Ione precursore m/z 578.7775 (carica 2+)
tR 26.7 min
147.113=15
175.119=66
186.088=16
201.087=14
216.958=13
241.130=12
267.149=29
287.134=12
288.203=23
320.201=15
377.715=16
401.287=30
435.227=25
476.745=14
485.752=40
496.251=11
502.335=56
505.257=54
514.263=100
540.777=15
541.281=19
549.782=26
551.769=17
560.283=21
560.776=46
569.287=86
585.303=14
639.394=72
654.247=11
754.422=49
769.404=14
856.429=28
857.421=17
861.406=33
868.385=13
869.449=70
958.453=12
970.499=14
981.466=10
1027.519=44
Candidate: PTTDHIDTEK (unlikely)
Measured neutral mass: 1155.540 Da
Annotated peaks:
mz,ion
147.113,y1
958.453,y8

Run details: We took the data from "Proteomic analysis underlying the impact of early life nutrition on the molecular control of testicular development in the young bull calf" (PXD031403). This sample is of Bos taurus origin. Digestion protease: trypsin. Instrument and fragmentation method: Q Exactive, HCD.